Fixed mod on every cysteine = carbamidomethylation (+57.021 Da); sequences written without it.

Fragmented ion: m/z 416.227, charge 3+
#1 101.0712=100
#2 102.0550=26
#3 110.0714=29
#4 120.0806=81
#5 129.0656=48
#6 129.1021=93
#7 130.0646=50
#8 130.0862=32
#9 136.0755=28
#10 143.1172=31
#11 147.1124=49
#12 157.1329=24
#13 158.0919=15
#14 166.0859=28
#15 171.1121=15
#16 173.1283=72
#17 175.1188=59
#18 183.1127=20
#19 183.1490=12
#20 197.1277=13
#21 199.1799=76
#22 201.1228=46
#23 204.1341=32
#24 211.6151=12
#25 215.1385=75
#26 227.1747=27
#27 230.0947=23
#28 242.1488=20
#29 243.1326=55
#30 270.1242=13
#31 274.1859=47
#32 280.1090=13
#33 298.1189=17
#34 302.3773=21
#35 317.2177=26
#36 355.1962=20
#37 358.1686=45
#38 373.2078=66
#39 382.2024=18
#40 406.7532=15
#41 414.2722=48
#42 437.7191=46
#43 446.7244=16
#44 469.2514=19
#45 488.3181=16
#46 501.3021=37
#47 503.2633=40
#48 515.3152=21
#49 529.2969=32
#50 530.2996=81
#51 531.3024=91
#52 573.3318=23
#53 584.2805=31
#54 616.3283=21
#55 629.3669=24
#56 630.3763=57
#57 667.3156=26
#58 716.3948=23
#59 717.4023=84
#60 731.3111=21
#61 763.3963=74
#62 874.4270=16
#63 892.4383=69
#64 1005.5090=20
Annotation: [(147.1124, "y1"), (373.2078, "y3"), (501.3021, "y4"), (616.3283, "y5"), (763.3963, "y6"), (382.2024, "y6++"), (892.4383, "y7"), (446.7244, "y7++"), (503.2633, "y8++"), (129.0656, "b2"), (242.1488, "b3"), (129.1021, "y1-H2O"), (130.0862, "y1-NH3"), (355.1962, "y3-H2O"), (874.4270, "y7-H2O"), (437.7191, "y7-H2O++"), (101.0712, "a2"), (102.0550, "immonium E"), (120.0806, "immonium F")]
Possible identities: {"GAILEFDKPEK": "very strong, 99%"}
Mods: none
Intensity explained: 36%
Bond coverage: 8 of 10
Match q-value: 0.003
Stretches of unproven order: G1-A2, P9-E10

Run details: Species in the dataset: Mus musculus and Rattus norvegicus. The protease here was trypsin. The experiment used HCD for fragmentation.